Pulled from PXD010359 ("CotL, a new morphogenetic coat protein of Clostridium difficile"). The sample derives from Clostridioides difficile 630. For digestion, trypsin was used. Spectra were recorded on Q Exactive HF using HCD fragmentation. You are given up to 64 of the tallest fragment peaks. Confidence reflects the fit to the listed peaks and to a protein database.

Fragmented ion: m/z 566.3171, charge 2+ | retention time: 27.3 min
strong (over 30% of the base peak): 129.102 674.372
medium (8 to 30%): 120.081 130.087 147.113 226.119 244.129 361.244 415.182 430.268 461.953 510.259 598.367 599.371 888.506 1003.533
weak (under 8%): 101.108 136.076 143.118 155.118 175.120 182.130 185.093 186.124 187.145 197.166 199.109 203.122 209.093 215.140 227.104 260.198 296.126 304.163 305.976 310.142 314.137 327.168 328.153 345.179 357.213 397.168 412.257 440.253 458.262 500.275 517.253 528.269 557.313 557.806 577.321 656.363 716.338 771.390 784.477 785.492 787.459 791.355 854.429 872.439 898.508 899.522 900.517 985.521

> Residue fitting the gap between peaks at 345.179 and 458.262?
Peak-to-peak difference 113.083; matches leucine or isoleucine (L/I), residue mass 113.084.

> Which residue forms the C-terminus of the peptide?
K, that is, lysine.

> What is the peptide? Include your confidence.
KDTIPSETLK
Assignment confidence: 0.99
Runners-up: n/a

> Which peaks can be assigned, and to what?
101.108 [a1] | 129.102 [y1-H2O] | 130.087 [y1-NH3] | 147.113 [y1] | 185.093 [internal PS] | 187.145 [internal TI-CO] | 215.140 [internal TI] | 226.119 [b2-H2O] | 227.104 [b2-NH3] | 244.129 [b2] | 260.198 [y2] | 296.126 [internal PSE-H2O] | 314.137 [internal PSE] | 327.168 [b3-H2O] | 328.153 [b3-NH3] | 345.179 [b3] | 361.244 [y3] | 415.182 [internal PSET] | 430.268 [a4] | 440.253 [b4-H2O] | 458.262 [b4] | 528.269 [internal PSETL] | 557.313 [precursor-H2O++] | 557.806 [precursor-NH3++] | 577.321 [y5] | 656.363 [y6-H2O] | 674.372 [y6] | 771.390 [b7] | 787.459 [y7] | 854.429 [b8-H2O] | 872.439 [b8] | 888.506 [y8] | 985.521 [b9] | 1003.533 [y9]

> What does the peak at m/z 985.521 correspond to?
m/z 985.521 is due to b9, that is, the first 9 residues (KDTIPSETL), charge 1+.

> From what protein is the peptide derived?
Cell wall binding protein cwp27 (cwp27, Q188M7), residues 85 to 94.